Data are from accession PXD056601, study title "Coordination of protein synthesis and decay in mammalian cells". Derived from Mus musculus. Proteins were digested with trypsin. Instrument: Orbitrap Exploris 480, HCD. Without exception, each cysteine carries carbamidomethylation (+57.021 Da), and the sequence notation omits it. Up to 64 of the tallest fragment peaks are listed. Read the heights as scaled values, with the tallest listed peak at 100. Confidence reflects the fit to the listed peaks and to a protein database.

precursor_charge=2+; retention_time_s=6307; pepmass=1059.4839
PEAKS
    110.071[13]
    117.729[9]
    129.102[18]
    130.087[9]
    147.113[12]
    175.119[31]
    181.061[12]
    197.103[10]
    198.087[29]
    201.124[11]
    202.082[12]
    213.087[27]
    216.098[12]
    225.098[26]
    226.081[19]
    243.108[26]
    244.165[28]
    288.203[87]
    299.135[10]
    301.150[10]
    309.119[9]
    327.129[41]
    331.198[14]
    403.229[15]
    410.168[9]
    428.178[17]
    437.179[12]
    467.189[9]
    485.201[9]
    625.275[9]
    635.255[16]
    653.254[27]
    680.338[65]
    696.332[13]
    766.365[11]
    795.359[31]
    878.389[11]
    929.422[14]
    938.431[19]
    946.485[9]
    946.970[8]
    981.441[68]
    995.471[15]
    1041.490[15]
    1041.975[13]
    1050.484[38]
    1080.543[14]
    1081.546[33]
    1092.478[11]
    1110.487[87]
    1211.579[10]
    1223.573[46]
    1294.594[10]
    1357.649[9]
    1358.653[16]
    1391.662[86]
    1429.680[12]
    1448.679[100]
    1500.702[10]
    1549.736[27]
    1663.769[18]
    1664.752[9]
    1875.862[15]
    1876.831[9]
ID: QNPDNTGPALEWDNYDLR (0.99)
Formula: C91H132N26O33
Calculated mass: 2116.9450 Da
Precursor mass error: +3.9 ppm
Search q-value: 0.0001
From protein: E3 SUMO-protein ligase RanBP2 (Ranbp2, Q9ERU9)
Position in protein: 2050-2067
Organism: Mus musculus
Explained peaks: {"y12": 1448.679, "y2": 288.203, "y8": 1110.487, "y11": 1391.662, "y7": 981.441, "y5": 680.338, "y9": 1223.573, "internal-NPD": 327.129, "parent-H2O^2": 1050.484, "y6": 795.359, "y1": 175.119, "internal-NT-H2O": 198.087, "y13": 1549.736, "internal-PD": 213.087, "b6-NH3": 653.254, "b2": 243.108, "b2-H2O": 225.098, "y16^2": 938.431, "b2-NH3": 226.081, "y14": 1663.769, "internal-PDNT": 428.178, "y16": 1875.862, "y3": 403.229, "y16-H2O^2": 929.422, "y11^2": 696.332, "b4-H2O": 437.179, "internal-NT": 216.098, "y13-H2O^2": 766.365, "y8-H2O": 1092.478, "y10": 1294.594, "internal-PDNTG": 485.201}